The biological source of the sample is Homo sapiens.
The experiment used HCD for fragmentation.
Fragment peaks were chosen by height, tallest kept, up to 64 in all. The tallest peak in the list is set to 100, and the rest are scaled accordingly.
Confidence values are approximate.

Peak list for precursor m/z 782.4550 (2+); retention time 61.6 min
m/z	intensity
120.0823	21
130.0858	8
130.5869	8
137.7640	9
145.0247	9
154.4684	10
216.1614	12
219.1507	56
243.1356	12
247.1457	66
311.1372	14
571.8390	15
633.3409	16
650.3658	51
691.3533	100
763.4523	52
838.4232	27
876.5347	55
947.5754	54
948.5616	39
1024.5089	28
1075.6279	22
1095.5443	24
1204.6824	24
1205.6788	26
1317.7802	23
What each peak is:
ion	m/z
imm F	120.0823
a2	219.1507
int(LE)	243.1356
b2	247.1457
y5-NH3	633.3409
y5	650.3658
y6	763.4523
y7	876.5347
y8	947.5754
y9	1075.6279
y10	1204.6824
b10	1205.6788
Sequence: VFLEQALIQYALR [99%]
Modifications: none; Theoretical neutral mass: 1562.8821 Da; Mass error: +8.6 ppm; Share of listed intensity explained: 58%; Backbone bonds with an ion: 8 of 12; Protein's organism: Homo sapiens
Probably co-isolated: LDLEAWFPGSGAFR [z=2] - y7 691.3533, y8 838.4232, y9 1024.5089, y10 1095.5443